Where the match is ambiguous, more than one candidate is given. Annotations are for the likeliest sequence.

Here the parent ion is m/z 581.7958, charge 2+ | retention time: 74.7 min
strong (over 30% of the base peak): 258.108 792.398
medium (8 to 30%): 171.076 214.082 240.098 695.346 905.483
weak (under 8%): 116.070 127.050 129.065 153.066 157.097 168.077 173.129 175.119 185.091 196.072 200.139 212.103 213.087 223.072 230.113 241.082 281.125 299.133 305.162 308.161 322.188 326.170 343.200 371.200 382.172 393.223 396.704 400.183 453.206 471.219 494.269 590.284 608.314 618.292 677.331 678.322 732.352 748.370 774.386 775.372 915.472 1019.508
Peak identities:
- y1 +R, 175.119
- y2 +F, 322.188
- y3 +A, 393.223
- y4 +T, 494.269
- y5 +N, 608.314
- y6 +S, 695.346
- y7 +P, 792.398
- y7(2+), 396.704
- y8 +L, 905.483
- b2 +[Acetyl]-TN, 258.108
- y2-NH3, 305.162
- y6-H2O, 677.331
- y6-NH3, 678.322
- y7-H2O, 774.386
- y7-NH3, 775.372
- b2-H2O, 240.098
- b2-NH3, 241.082
- a1, 116.070
- a2, 230.113
- a3, 343.200
- PS-CO internal, 157.097
- PS internal, 185.091
- PSN-H2O internal, 281.125
- PSN internal, 299.133
- PSNT internal, 400.183
- PSNTA internal, 471.219
- PSNTAF internal, 618.292
Ranking:
#1 [Acetyl]-TNLPSNTAFR (99%)
Chemical formula: C50H79N15O17 | Precursor mass error: -0.7 ppm | Intensity explained: 79% | Cleavages seen: 8 of 9 | Precursor neutral mass: 1161.577 Da | Order not fixed by the main ion series: T1-N2

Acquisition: Taxon: Homo sapiens. Cleaved with trypsin. The fragmentation method was HCD.